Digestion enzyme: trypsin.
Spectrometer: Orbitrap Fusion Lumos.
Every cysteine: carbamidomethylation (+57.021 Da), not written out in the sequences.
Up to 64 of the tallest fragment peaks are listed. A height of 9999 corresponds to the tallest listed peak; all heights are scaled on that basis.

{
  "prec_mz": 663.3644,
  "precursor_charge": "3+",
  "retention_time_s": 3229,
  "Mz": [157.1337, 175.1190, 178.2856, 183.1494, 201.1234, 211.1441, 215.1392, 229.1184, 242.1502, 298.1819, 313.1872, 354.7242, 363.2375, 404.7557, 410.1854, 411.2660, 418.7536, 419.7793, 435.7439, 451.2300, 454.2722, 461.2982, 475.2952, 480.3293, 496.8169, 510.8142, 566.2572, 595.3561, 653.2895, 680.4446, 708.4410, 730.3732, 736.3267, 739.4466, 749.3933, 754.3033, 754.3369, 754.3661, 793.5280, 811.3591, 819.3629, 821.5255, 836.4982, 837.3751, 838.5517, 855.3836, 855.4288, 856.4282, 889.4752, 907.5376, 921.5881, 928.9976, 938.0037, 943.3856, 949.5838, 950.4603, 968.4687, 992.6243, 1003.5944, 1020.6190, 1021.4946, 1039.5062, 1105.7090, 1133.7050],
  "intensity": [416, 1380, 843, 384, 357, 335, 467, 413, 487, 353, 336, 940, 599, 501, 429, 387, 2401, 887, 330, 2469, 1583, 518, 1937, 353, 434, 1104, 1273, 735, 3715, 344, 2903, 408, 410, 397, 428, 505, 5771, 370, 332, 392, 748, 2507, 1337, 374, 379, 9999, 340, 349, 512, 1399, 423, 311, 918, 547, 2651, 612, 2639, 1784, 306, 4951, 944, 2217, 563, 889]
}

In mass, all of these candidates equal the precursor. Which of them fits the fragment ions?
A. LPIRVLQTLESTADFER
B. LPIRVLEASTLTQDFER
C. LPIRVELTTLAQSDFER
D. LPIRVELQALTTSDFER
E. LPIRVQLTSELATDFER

Answer D: LPIRVELQALTTSDFER. Tally of matched b and y ions: 9 for A, 9 for B, 12 for C, 21 for D and 9 for E.

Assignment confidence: very strong
Peak assignments: y_1 = 175.1190, y_3 = 451.2300, y_4 = 566.2572, y_5 = 653.2895, y_6 = 754.3369, y_7 = 855.3836, y_8 = 968.4687, y_9 = 1039.5062, y_15 2+ = 889.4752, y_16 2+ = 938.0037, b_2 = 211.1441, b_4 = 480.3293, b_6 = 708.4410, b_6 2+ = 354.7242, b_7 = 821.5255, b_7 2+ = 411.2660, b_8 = 949.5838, b_8 2+ = 475.2952, b_9 = 1020.6190, b_9 2+ = 510.8142, b_10 = 1133.7050, y_6-H2O = 736.3267, y_7-H2O = 837.3751, y_8-H2O = 950.4603, y_9-H2O = 1021.4946, y_16-H2O 2+ = 928.9976, b_9-NH3 = 1003.5944, a_2 = 183.1494, a_6 = 680.4446, a_7 = 793.5280, a_8 = 921.5881, a_9 = 992.6243, a_10 = 1105.7090, internal-VE-CO = 201.1234, internal-LT = 215.1392, internal-VE = 229.1184, internal-LQ = 242.1502, internal-LQA = 313.1872, internal-PIRVE = 595.3561